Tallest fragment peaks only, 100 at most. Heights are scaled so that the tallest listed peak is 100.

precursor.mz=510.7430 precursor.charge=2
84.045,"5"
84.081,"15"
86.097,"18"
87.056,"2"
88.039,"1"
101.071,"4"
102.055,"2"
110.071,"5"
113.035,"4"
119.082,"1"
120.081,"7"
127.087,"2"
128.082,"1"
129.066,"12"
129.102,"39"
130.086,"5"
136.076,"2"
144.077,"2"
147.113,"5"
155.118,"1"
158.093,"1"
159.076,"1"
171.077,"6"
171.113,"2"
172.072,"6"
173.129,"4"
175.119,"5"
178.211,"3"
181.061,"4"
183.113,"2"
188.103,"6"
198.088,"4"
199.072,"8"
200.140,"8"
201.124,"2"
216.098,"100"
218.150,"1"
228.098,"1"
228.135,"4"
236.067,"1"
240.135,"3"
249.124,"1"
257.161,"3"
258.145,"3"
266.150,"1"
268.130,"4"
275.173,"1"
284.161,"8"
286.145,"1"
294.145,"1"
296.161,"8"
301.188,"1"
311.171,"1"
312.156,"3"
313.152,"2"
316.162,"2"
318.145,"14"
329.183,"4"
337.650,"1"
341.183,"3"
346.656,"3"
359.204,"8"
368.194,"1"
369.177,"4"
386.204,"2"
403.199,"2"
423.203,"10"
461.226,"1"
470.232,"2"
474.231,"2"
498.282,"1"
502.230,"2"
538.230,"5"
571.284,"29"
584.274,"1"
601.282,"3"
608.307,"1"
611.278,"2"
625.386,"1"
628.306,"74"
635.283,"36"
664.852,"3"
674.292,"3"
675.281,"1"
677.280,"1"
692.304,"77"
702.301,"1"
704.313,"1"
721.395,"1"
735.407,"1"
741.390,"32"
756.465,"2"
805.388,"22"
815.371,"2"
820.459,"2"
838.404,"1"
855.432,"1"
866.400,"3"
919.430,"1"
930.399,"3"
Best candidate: unidentified
Observed mass: 1019.471 Da

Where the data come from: In terms of species, the sample is from Borreliella burgdorferi.